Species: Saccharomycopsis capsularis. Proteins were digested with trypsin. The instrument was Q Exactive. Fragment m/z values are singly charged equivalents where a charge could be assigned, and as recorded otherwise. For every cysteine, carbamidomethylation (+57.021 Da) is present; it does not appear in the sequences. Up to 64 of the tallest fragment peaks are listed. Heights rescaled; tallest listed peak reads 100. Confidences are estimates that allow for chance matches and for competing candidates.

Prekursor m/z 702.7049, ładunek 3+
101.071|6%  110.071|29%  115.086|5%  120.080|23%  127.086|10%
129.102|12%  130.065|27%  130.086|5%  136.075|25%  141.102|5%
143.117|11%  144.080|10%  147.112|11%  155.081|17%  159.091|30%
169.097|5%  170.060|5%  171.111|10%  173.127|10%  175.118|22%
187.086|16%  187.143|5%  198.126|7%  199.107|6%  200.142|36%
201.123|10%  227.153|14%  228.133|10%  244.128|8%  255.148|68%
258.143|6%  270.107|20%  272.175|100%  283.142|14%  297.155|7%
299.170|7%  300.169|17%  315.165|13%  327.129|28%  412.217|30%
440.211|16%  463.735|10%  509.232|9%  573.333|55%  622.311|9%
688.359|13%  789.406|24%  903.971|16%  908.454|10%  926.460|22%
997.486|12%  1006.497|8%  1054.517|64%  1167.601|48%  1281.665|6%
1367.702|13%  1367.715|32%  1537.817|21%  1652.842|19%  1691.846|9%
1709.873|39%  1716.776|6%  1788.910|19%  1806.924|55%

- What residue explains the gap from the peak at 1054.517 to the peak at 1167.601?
  gap=113.084; residue=leucine or isoleucine (L/I); residue mass=113.084

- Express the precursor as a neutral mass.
  Taking the proton mass 1.00728 off the m/z and then multiplying by 3 gives 2105.093 Da.

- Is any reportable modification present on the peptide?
  Yes, it is modified: deamidation on N5.

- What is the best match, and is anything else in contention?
  1. WLPGN[Deamidated]GISIIGAHTDSPTLR [95%]

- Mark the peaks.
  272.175 (a2); 1054.517 (y10); 1806.924 (y18); 573.333 (y5); 1167.601 (y11); 1709.873 (y17); 1367.715 (y13); 159.091 (imm. W); 110.071 (imm. H); 327.129 (int(PGN[Deamidated]G)); 789.406 (y7); 926.460 (y8); 175.118 (y1); 1537.817 (y15); 270.107 (int(PGN[Deamidated])); 1652.842 (y16); 1788.910 (y18-H2O); 300.169 (b2); 155.081 (int(PG)); 903.971 (y18++); 440.211 (int(PGN[Deamidated]GI)); 688.359 (y6); 997.486 (y9); 143.117 (int(GI-CO)); 173.127 (int(IS-CO)); 463.735 (y8++); 171.111 (int(GI)); 201.123 (int(IS)); 908.454 (y8-H2O); 127.086 (int(PG-CO)); 1691.846 (y17-H2O); 258.143 (int(GIS)); 199.107 (int(PT))

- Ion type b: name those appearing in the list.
  b2.